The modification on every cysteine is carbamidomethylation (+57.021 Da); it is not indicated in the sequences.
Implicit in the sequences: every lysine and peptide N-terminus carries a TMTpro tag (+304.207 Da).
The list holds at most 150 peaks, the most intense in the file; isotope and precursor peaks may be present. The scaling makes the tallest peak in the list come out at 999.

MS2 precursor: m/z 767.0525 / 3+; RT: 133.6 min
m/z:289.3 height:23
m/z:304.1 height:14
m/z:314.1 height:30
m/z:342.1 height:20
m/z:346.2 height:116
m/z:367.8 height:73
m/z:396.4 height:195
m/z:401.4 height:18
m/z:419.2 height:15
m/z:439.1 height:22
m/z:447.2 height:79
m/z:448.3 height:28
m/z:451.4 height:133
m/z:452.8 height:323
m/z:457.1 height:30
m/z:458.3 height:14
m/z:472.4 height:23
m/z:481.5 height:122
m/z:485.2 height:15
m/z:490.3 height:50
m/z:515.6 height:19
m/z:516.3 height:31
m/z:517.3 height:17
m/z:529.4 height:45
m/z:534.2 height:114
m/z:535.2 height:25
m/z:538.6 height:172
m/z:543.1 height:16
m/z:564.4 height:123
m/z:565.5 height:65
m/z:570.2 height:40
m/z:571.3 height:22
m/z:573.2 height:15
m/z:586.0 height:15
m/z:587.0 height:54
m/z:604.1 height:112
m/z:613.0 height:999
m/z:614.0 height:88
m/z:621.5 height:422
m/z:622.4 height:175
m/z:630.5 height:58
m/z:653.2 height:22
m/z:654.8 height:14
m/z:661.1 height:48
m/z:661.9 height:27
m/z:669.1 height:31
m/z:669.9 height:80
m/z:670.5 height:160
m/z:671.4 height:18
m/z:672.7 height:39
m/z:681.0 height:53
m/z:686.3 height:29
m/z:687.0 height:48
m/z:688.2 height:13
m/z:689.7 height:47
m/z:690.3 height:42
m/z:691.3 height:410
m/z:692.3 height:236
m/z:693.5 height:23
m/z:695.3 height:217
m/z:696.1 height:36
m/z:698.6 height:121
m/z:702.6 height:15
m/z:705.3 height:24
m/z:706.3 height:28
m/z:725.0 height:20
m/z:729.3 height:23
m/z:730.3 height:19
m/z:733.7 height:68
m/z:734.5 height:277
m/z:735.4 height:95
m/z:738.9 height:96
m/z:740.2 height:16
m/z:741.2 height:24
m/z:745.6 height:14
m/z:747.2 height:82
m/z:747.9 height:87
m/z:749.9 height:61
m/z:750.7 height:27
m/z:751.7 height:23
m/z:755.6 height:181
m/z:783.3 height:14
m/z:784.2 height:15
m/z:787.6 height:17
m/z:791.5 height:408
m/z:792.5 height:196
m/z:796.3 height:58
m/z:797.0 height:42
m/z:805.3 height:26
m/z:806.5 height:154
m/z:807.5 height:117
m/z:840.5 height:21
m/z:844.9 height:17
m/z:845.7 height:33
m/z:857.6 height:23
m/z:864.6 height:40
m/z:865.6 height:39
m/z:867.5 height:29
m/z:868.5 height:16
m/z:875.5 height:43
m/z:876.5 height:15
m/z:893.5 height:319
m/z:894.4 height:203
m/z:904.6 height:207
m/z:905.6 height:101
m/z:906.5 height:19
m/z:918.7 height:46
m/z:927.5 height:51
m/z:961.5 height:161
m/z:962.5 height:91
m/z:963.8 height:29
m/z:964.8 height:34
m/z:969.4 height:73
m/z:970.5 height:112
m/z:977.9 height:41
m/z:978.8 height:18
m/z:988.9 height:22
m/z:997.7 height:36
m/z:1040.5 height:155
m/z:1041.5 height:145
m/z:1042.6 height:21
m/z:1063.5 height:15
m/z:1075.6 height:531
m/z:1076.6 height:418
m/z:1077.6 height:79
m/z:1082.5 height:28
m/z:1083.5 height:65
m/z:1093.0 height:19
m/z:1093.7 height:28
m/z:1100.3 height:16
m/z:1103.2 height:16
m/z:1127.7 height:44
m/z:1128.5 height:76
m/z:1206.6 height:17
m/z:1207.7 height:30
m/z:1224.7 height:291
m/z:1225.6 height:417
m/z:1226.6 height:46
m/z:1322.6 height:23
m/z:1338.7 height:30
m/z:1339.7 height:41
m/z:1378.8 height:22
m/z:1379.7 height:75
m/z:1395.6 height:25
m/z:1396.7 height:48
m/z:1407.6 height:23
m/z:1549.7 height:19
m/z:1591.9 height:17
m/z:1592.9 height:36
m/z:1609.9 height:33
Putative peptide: GQMLGLGNPSFSDPFTGGGR (99%)
Mods: only the fixed ones
Calculated mass: 2298.1388 Da
Precursor mass error: -1.3 ppm
Explained intensity: 57%
Residues whose order the peaks leave open: G1-Q2, M3-L4, P14-F15, G18-R20
Fragment annotation: {"289.3": "y3", "346.2": "y4", "447.2": "y5", "691.3": "y7", "806.5": "y8", "893.5": "y9", "1040.5": "y10", "1127.7": "y11", "564.4": "y11^2+", "1224.7": "y12", "613.0": "y12^2+", "1338.7": "y13", "669.9": "y13^2+", "1395.6": "y14", "698.6": "y14^2+", "490.3": "b2", "734.5": "b4", "791.5": "b5", "396.4": "b5^2+", "904.6": "b6", "452.8": "b6^2+", "961.5": "b7", "481.5": "b7^2+", "1075.6": "b8", "538.6": "b8^2+", "630.5": "b10^2+", "875.5": "y9-18", "621.5": "b10-18^2+ or b3", "448.3": "y5 isotope", "692.3": "y7 isotope", "735.4": "b4 isotope", "792.5": "b5 isotope", "876.5": "y9-18 isotope", "894.4": "y9 isotope", "962.5": "b7 isotope", "1076.6": "b8 isotope"}

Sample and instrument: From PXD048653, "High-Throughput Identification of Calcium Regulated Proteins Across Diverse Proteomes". organism=Homo sapiens. Conditions of this sample: strain: HEK293T; material: cell lysate, soluble fraction after heating; treatment: thermal gradient 42-62 °C (PISA); fraction: 2. Digest: trypsin. Fragment spectra were generated by CID and measured on Orbitrap Eclipse. Fragment tolerance: 0.5 m/z.